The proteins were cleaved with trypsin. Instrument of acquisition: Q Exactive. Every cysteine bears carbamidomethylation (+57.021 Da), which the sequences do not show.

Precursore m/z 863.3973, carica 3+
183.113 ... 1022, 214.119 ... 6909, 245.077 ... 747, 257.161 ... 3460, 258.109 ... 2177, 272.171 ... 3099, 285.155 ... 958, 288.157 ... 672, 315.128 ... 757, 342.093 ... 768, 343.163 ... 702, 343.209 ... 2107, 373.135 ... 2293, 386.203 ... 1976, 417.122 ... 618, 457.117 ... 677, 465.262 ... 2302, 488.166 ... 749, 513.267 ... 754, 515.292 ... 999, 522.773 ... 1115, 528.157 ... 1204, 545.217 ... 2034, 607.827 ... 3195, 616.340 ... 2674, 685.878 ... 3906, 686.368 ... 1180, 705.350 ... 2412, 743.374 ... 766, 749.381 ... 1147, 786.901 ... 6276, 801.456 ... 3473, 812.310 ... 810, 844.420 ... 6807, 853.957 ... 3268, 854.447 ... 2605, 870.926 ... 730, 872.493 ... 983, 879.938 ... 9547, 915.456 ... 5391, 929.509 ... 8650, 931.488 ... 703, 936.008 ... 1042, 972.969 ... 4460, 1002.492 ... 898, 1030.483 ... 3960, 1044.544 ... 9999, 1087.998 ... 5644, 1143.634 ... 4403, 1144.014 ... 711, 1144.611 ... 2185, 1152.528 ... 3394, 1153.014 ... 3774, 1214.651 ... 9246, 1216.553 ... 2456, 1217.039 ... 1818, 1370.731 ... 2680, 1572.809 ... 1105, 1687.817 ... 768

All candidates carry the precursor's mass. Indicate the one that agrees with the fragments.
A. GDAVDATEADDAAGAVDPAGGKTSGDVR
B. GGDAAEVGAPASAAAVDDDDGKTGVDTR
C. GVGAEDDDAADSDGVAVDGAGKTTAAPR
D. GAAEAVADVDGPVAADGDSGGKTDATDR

C
In terms of matched b and y ions, the counts are 4 for A, 0 for B, 28 for C and 0 for D.

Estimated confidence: confident
Peak annotations: b3 (214.119), internal ED (245.077), a4 (257.161), internal GAE (258.109), y2 (272.171), b4 (285.155), internal DGVA (343.163), y3 (343.209), internal GAED (373.135), internal DDDA (417.122), y10++ (465.262), y5 (515.292), y11++ (522.773), y13++ (607.827), y6 (616.340), y15++ (685.878), y16++ (743.374), y17++ (786.901), y8 (801.456), b9-H2O (812.310), y18++ (844.420), y19-H2O++ (870.926), y9 (872.493), y19++ (879.938), y20++ (915.456), y10 (929.509), y21++ (972.969), y22++ (1030.483), y11 (1044.544), y23++ (1087.998), y24-NH3++ (1144.014), y24++ (1152.528), y13 (1214.651), y26++ (1216.553), y15 (1370.731), y17 (1572.809), y18 (1687.817)